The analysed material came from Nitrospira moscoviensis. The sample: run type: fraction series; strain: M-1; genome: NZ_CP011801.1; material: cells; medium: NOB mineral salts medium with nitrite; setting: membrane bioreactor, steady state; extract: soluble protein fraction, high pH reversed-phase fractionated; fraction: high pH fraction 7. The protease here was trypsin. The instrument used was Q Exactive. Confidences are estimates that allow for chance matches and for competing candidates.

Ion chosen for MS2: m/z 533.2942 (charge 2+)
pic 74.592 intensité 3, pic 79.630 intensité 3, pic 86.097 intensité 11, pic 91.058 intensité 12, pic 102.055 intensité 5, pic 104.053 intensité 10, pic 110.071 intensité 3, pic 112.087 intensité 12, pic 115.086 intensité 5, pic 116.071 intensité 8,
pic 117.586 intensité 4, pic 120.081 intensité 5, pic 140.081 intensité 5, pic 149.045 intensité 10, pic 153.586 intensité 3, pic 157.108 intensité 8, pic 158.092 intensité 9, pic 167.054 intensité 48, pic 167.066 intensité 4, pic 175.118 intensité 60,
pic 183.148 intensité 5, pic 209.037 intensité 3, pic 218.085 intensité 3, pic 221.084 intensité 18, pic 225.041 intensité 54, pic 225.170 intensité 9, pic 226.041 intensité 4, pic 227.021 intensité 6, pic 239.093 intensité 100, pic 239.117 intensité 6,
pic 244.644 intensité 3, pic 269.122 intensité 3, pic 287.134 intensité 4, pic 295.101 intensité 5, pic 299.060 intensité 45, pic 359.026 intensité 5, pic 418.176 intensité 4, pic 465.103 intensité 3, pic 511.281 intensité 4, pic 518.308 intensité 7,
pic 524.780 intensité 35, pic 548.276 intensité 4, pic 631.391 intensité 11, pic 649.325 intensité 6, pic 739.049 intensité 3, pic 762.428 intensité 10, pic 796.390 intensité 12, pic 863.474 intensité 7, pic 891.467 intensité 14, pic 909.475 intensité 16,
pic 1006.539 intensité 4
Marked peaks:
m/z 175.118: y_1 +R
m/z 548.276: y_4 +IME
m/z 649.325: y_5 +T
m/z 796.390: y_6 +F
m/z 909.475: y_7 +L
m/z 518.308: b_4
m/z 631.391: b_5 +I
m/z 762.428: b_6 +M
m/z 891.467: b_7 +E
m/z 157.108: y_1-H2O
m/z 158.092: y_1-NH3
m/z 287.134: y_2-NH3
m/z 418.176: y_3-NH3
m/z 863.474: a_7
m/z 524.780: parent-NH3++
m/z 86.097: L/I immonium
m/z 102.055: E immonium
m/z 104.053: M immonium
m/z 112.087: R-NH3 immonium
m/z 120.081: F immonium
Sequence: RLFTIMER
Confidence in the match: near certain, 99%
Also possible: none found
Error: -5.8 ppm; Explained intensity: 39%; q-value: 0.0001; From protein: ATP-dependent protease ATPase subunit HslU (hslU, A0A0K2G716); Location: 416-423; Precursor neutral mass: 1064.574 Da